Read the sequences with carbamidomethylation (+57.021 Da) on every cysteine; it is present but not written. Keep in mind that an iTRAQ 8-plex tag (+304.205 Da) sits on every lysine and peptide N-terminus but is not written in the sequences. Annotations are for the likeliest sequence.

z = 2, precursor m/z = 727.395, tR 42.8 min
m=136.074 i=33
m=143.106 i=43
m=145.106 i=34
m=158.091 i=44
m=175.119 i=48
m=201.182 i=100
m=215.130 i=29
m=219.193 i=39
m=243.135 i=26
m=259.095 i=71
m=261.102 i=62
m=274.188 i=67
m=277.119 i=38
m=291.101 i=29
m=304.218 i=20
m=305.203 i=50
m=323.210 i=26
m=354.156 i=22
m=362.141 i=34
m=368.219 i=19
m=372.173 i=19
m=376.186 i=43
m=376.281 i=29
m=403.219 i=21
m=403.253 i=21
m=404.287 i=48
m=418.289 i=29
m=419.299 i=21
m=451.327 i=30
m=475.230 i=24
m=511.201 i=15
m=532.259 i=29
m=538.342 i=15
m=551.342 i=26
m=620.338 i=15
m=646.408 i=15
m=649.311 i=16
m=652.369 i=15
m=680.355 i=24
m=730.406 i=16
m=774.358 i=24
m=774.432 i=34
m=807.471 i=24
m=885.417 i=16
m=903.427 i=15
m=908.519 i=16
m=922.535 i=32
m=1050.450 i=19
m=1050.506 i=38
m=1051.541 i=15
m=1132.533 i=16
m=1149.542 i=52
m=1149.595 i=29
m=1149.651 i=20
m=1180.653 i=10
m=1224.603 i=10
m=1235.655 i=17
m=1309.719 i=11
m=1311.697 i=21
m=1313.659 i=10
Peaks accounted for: y1 (175.119); y2 (274.188); y7 (903.427); y8 (1050.506); b1 (404.287); b2 (551.342); b5 (922.535); b6 (1051.541); y1-NH3 (158.091); y7-H2O (885.417); a1 (376.281); int. ELE (372.173)
Proposed sequence: VFELEEEVR
Assignment confidence: confident, 99%
Calculated mass: 1452.7767 Da; Bond coverage: 6 of 8; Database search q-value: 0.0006; Observed mass: 1452.775 Da

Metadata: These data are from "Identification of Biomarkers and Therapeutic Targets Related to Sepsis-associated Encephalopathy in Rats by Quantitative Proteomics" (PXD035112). The sample was obtained from Rattus norvegicus. Sample details: strain: Sprague-Dawley; material: whole brain tissue; time: 24 h after surgery; mixed groups: cecal ligation and puncture sepsis and sham surgery. For digestion, trypsin was used. Run on TripleTOF 5600.